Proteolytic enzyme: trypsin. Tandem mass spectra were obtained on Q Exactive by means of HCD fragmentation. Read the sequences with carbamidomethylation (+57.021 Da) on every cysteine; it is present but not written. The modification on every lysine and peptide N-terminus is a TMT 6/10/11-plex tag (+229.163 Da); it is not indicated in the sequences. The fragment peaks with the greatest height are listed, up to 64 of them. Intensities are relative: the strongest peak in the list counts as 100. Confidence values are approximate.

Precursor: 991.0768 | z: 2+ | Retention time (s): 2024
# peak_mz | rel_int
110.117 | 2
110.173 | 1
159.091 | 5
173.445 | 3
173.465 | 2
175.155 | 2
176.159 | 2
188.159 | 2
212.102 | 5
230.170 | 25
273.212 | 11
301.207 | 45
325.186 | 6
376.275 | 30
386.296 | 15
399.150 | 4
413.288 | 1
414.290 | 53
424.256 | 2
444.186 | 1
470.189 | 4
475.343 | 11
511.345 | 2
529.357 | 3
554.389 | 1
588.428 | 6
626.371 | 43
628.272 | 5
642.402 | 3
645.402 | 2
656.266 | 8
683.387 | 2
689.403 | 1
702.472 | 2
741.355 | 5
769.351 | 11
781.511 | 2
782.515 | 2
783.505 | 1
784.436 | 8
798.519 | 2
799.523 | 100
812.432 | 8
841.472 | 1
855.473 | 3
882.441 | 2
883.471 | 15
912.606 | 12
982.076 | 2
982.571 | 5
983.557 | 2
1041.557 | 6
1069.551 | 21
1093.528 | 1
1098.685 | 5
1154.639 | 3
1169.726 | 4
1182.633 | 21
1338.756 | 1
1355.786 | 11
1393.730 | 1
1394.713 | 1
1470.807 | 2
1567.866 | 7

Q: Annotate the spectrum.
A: y1 (376.28), y2 (475.34), y3 (588.43), y4 (702.47), y5 (799.52), y6 (912.61), y7 (1098.69), y8 (1169.73), y10 (1355.79), y11 (1470.81), y12 (1567.87), y12^2 (784.44), b1 (301.21), b2 (414.29), b3 (511.35), b4 (626.37), b5 (683.39), b6 (812.43), b7 (883.47), b8 (1069.55), b9 (1182.63), b11 (1393.73), y10-NH3 (1338.76), a1 (273.21), a2 (386.30), a7 (855.47), a8 (1041.56), a9 (1154.64), p-H2O^2 (982.08), p-NH3^2 (982.57), internal-PN (212.10), internal-IPN (325.19), internal-PN[+0.9840]GE (399.15), internal-PNLV (424.26), internal-GEAW (444.19), internal-PN[+0.9840]GEA (470.19), internal-PN[+0.9840]GEAW (656.27), immonium W (159.09), tag ion (230.17)

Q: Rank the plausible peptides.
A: ALPN[+0.9840]GEAWIPNLVK (99%)

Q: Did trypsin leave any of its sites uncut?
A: Missed sites: 0.

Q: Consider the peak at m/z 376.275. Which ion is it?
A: m/z 376.275, ion y1, the last residue (K), charge 1+.

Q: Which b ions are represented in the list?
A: b1, b2, b3, b4, b5, b6, b7, b8, b9 and b11.

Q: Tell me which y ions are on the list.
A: y1, y2, y3, y4, y5, y6, y7, y8, y10, y11 and y12.